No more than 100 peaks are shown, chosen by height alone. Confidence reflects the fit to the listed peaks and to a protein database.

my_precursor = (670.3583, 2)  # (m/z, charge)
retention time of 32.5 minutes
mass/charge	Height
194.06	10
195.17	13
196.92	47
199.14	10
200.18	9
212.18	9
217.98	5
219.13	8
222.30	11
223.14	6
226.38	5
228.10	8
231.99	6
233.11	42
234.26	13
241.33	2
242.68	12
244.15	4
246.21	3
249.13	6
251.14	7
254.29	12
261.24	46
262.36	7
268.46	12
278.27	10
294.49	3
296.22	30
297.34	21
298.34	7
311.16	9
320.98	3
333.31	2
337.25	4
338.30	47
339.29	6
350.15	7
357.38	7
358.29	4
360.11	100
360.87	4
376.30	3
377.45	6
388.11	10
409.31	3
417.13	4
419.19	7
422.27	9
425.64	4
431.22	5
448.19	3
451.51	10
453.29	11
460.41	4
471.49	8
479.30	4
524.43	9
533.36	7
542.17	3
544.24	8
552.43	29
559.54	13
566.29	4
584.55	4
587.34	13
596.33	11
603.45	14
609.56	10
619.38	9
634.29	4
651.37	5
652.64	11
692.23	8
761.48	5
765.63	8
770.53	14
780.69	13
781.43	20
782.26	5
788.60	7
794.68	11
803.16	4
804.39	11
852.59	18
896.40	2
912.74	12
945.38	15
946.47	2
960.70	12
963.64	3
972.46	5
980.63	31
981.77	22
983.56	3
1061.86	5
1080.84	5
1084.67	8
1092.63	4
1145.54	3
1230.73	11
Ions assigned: y2 (338.30); y3 (451.51); y4 (552.43); y6 (781.43); y7 (852.59); y8 (980.63); b2 (261.24); b3 (360.11); b5 (559.54); b7 (788.60); y8-NH3 (963.64); b7-H2O (770.53); a2 (233.11); a4 (460.41); y6 iso1 (782.26); y8 iso1 (981.77)
Assignment: M(+15.99)LVQATQTIYR (98%)
PTMs: oxidation on M1 | Calculated monoisotopic mass: 1338.6966 Da | Mass error: +4.1 ppm | Source protein: Dynein axonemal heavy chain 3 (Dnah3, Q8BW94) | Taxon: Mus musculus | Observed mass: 1338.702 Da | Stretches of unproven order: M1-L2, T6-Q7, Y10-R11

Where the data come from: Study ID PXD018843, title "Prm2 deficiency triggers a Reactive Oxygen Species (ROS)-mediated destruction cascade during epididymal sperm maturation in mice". organism=Mus musculus. Sperm lysed in RIPA with DTT; SDS-PAGE, lanes cut into 12 fractions, in-gel tryptic digestion; nanoAcquity LC on HSS-T3 C18 column coupled to LTQ Orbitrap Elite; label-free quantification. The proteins underwent trypsin digestion. Which instrument and fragmentation? LTQ Orbitrap Elite and CID. Fragments were measured at unit resolution, so match them within 0.5 m/z.